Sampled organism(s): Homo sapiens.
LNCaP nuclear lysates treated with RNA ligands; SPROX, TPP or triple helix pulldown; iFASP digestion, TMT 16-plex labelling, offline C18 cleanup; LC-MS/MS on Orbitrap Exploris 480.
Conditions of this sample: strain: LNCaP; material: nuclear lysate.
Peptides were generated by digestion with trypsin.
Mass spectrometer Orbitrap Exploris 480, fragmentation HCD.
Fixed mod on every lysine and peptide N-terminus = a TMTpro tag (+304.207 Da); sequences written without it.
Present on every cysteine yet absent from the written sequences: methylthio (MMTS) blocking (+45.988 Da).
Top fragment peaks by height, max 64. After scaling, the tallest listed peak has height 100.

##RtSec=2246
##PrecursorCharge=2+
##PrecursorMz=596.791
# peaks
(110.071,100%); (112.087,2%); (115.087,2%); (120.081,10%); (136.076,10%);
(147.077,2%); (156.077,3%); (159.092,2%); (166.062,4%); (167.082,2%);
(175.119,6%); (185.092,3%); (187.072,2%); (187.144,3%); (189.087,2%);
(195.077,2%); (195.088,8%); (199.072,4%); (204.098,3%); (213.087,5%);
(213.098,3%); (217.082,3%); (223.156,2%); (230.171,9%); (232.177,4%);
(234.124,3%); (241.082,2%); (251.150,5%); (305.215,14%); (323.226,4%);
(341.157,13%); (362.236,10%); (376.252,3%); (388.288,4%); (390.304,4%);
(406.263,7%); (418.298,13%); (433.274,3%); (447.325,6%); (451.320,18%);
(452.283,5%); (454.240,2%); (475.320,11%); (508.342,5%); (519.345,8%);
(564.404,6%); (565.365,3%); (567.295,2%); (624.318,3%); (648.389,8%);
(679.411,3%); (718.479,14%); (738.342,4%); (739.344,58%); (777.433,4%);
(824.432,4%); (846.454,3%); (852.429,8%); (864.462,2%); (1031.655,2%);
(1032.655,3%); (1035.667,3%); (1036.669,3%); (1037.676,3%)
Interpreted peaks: y1 +Q = 147.08, y2 +G = 204.10, y3 +H = 341.16, y4 +I = 454.24, b1 +I = 418.30, b2 +C = 567.30, b3 +G = 624.32, b4 +D = 739.34, b5 +I = 852.43, y2-NH3 = 187.07, a1 = 390.30, a5 = 824.43, internal HG = 195.09, internal IH-CO = 223.16, internal IH = 251.15, immonium H = 110.07, intact tag = 305.22
What it could be:
- ICGDIHGQ (99%)
Elemental formula: C43[13C]7H82N12[15N]2O15S2; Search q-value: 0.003; Termini: one end was not made by the enzyme; Order not fixed by the main ion series: none